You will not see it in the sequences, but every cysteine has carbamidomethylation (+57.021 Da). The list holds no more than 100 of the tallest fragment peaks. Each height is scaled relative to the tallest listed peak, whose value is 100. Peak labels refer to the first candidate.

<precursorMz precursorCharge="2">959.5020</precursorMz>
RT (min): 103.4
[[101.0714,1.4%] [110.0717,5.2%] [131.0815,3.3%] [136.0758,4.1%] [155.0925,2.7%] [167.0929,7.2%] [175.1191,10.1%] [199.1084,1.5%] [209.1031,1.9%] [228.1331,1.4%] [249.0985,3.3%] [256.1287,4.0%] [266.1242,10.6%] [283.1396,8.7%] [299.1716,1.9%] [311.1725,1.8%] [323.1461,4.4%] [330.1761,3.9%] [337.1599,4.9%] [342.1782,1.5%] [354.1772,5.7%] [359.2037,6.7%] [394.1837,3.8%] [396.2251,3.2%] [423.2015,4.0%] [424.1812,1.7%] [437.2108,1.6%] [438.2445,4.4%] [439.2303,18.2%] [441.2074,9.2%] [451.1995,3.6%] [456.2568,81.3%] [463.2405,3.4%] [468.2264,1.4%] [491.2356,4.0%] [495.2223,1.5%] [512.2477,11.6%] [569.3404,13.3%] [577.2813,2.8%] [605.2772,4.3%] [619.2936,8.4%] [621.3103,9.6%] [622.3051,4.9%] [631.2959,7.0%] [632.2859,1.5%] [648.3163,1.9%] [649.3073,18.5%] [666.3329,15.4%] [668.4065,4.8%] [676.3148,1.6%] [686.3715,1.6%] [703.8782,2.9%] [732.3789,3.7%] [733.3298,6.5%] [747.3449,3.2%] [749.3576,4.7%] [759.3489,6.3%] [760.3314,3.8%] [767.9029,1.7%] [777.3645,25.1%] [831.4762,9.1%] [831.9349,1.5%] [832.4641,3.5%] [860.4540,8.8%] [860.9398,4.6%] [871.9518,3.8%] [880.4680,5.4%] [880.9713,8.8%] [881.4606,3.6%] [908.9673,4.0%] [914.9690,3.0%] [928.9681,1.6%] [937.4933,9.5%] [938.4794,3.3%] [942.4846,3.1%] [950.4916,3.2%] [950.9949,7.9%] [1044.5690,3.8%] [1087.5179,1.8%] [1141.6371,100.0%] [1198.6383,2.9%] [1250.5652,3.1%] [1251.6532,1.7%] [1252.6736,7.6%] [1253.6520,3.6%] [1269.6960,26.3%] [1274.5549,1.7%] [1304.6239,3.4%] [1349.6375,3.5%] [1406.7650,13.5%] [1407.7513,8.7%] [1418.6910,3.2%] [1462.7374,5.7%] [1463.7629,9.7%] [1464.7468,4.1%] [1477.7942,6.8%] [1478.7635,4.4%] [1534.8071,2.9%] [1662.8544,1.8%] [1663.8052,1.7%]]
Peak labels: -
Top candidate: no confident match
Neutral mass: 1916.989 Da

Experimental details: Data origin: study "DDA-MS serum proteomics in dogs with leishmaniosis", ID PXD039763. The sample was obtained from Canis lupus familiaris. The sample: material: serum; extract: SCX elution 100 mM NH4HCO3. The peptides result from digestion with trypsin. Run on Q Exactive.